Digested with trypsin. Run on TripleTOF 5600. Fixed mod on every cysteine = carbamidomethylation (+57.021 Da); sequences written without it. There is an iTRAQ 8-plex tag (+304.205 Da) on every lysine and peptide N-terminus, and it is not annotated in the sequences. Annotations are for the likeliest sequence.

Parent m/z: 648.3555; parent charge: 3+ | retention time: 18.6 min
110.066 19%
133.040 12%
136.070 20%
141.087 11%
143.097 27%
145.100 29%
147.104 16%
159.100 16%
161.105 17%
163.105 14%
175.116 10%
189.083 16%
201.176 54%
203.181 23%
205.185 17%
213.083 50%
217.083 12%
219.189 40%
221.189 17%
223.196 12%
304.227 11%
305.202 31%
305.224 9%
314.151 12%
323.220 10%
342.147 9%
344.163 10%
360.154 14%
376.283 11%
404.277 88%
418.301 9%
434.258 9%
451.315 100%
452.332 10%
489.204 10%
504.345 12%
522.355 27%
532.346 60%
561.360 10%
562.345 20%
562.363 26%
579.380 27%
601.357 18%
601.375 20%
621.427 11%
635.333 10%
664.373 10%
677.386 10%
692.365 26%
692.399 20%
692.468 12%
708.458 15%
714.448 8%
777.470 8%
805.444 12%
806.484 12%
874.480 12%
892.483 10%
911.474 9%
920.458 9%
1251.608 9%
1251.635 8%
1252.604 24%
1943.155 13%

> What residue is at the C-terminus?
Residue: lysine (K).

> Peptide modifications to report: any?
None.

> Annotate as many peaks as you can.
y1	451.315
y2	579.380
y3	692.468
b1	404.277
b2	532.346
b3	692.365
b4	805.444
b5	892.483
b8	1251.608
y2-H2O	561.360
y2-NH3	562.345
b5-H2O	874.480
a1	376.283
a2	504.345
a3	664.373

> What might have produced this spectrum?
- VQCLSEDDLQK, 0.99

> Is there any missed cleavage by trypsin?
Count: 0.